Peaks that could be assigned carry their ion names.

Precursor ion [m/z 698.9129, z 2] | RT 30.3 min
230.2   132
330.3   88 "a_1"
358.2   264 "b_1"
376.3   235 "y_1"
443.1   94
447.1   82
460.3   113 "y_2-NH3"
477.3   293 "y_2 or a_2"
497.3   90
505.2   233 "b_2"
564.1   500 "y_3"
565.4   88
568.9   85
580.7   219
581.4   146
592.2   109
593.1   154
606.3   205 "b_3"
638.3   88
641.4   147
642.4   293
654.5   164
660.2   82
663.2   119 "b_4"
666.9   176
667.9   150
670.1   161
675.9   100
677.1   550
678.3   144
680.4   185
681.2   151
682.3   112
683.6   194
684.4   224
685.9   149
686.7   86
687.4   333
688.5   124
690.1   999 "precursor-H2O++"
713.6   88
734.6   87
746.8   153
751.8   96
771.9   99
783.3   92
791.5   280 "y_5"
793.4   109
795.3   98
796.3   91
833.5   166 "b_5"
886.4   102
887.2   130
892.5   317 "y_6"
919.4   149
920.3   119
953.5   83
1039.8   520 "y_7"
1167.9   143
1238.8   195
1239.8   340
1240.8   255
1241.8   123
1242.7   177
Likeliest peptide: (tmt)-QFTGK(ac)STK(tmt)
Confidence: very high
Modifications: a TMT 6/10/11-plex tag on the N-terminus, acetylation on K5 and a TMT 6/10/11-plex tag on K8; Precursor error: -1.1 ppm; Explained intensity: 36%; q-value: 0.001; Protein: Pumilio homolog 3 (PUM3, Q15397); Residues: 8-15; Neutral mass: 1395.811 Da; Residues whose order the peaks leave open: S6-T7

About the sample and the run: Organism: Homo sapiens. Peptides were produced with trypsin as the protease. Tandem mass spectra were obtained on Orbitrap Fusion by means of CID fragmentation. Fragment m/z values are accurate only to about 0.5.